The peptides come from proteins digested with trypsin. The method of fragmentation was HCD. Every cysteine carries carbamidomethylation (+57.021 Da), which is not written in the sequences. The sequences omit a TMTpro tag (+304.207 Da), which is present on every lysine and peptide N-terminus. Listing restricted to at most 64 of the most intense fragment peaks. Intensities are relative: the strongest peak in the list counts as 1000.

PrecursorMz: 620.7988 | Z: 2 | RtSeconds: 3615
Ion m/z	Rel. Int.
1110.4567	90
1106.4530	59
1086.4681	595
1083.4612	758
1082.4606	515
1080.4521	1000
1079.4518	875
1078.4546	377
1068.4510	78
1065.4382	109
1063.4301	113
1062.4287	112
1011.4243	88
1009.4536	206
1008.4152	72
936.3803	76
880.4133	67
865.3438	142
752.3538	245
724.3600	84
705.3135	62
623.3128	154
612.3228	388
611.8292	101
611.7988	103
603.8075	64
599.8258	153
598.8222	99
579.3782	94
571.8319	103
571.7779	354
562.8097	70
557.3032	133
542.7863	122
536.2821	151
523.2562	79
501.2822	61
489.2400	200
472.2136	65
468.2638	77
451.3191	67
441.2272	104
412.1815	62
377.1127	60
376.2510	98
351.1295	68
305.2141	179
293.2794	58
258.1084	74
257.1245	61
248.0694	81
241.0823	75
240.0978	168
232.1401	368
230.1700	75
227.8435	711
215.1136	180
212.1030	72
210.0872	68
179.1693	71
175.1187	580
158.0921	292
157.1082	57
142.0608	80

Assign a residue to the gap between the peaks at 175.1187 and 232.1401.
gap=57.0214; residue=glycine (G); residue mass=57.0215

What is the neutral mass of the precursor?
It is 1239.583 Da, since (m/z − 1.00728) × 2 gives that value.

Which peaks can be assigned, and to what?
157.1082 -> y1-H2O, 158.0921 -> y1-NH3, 175.1187 -> y1, 215.1136 -> y2-NH3, 232.1401 -> y2, 305.2141 -> intact tag, 376.2510 -> b1, 377.1127 -> CSE internal, 472.2136 -> y4-NH3, 489.2400 -> y4, 536.2821 -> b2, 611.7988 -> precursor-H2O 2+, 623.3128 -> b3, 705.3135 -> y6, 724.3600 -> a4, 752.3538 -> b4, 865.3438 -> y7, 880.4133 -> b5, 1009.4536 -> b6

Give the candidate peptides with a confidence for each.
{"ACSEQEGR": 0.99}

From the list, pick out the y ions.
y1, y2, y4, y6 and y7.

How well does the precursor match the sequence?
The error is -0.6 ppm relative to the theoretical m/z of 620.7992.

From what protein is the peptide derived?
Syntaxin-16 (STX16, O14662), residues 149 to 156.